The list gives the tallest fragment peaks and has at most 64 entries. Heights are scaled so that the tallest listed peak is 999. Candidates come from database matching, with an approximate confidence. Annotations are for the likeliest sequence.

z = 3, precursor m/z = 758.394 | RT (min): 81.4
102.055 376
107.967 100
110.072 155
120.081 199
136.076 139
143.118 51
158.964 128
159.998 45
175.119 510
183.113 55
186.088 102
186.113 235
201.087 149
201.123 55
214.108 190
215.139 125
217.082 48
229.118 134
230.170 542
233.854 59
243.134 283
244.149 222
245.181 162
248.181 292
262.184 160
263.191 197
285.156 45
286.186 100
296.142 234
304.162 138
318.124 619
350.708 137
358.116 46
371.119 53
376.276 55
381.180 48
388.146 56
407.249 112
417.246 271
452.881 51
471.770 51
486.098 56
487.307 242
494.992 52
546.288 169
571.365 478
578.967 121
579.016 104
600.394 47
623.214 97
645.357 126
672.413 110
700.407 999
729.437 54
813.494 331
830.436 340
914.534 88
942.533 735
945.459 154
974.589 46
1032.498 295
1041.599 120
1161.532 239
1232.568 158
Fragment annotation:
175.119 → y1
304.162 → y2
417.246 → y3
546.288 → y4
645.357 → y5
830.436 → y7
945.459 → y8
1032.498 → y9
1161.532 → y10
1232.568 → y11
571.365 → b2
286.186 → b2^2
700.407 → b3
350.708 → b3^2
813.494 → b4
407.249 → b4^2
942.533 → b5
471.770 → b5^2
1041.599 → b6
672.413 → a3
914.534 → a5
186.088 → int GQ
201.087 → int AE
201.123 → int EV-CO
215.139 → int EL-CO
217.082 → int ES
229.118 → int EV
243.134 → int EL
285.156 → int GQV
388.146 → int SDGQ
102.055 → immonium E
230.170 → tag ion
Best match: (tmt)-LK(succ)ELEVAESDGQVELER
Match probability: 90%
Mods: a TMT 6/10/11-plex tag on the N-terminus and succinylation on K2
Calculated monoisotopic mass: 2272.1637 Da
Explained intensity: 64%
Cleavages seen: 14 of 16
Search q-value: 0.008
Protein match: Hsp90 co-chaperone Cdc37 (Cdc37, Q61081)
Protein's organism: Mus musculus

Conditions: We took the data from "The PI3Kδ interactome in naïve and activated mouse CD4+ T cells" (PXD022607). Organism: Mus musculus. Recorded for this sample: material: CD4+ T cell blasts; extract: streptavidin affinity purification; mixed: p110δ-AviTag vs control pull-down, unstimulated vs TCR-stimulated. The digest was prepared with trypsin. Fragment spectra were generated by HCD and measured on Q Exactive Plus.